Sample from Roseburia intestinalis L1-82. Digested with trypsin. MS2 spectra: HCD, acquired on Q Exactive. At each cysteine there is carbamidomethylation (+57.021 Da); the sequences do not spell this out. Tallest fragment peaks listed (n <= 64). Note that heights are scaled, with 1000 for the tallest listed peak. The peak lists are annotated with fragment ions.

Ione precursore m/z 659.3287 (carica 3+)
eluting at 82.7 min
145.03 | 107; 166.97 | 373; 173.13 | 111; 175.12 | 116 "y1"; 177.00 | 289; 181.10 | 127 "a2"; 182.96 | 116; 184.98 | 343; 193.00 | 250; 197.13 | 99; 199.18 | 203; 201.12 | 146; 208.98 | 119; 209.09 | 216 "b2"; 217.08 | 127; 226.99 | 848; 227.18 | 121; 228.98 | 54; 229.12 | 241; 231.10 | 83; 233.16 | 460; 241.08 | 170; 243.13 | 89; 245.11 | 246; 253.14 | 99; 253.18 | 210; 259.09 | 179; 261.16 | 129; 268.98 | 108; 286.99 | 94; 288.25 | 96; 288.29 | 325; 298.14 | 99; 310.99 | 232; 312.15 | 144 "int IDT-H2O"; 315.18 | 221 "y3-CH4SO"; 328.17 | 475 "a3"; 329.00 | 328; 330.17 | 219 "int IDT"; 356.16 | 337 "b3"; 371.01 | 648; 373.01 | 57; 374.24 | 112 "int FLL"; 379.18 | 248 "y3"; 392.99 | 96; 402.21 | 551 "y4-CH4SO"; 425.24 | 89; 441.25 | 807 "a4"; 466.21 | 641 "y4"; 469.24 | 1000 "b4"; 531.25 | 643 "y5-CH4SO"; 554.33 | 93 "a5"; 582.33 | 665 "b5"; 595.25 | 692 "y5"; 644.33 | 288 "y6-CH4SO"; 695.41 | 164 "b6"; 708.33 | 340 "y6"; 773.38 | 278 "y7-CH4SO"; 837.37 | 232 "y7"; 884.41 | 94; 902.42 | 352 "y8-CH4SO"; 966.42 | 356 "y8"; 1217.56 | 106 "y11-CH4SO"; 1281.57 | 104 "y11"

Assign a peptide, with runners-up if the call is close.
(pyro)-QPFLLIDTVEELESGM(ox)R
Certainty: 99%